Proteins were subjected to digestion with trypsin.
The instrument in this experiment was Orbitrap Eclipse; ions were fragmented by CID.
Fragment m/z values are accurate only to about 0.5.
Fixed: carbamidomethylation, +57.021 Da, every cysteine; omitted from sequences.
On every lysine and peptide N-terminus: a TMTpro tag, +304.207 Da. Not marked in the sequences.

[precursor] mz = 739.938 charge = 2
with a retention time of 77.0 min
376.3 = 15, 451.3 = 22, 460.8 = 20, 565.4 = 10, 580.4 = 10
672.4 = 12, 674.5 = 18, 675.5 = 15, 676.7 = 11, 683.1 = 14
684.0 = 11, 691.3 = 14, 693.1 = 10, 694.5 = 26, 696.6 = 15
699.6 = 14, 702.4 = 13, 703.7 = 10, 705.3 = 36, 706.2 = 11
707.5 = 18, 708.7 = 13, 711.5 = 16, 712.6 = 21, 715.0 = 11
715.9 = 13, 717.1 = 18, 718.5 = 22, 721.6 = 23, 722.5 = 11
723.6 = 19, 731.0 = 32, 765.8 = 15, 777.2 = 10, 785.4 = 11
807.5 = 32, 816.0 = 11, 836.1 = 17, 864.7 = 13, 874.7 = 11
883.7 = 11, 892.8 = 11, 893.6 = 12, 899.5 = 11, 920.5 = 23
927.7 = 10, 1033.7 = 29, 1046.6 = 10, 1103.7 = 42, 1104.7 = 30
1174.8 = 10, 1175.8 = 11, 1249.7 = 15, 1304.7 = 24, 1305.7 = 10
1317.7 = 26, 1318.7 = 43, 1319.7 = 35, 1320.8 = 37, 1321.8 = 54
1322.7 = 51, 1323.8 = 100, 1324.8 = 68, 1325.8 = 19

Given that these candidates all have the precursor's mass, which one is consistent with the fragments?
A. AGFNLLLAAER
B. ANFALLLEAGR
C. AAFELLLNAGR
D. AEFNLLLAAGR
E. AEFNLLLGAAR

The answer is AGFNLLLAAER, option A.

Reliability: 0.99
Fragment assignments:
m/z 672.4: y6
m/z 899.5: y8
m/z 1046.6: y9
m/z 1103.7: y10
m/z 376.3: b1
m/z 580.4: b3
m/z 694.5: b4
m/z 807.5: b5
m/z 920.5: b6
m/z 1033.7: b7
m/z 1175.8: b9
m/z 1304.7: b10
m/z 731.0: precursor-H2O(2+)
m/z 1305.7: b10+i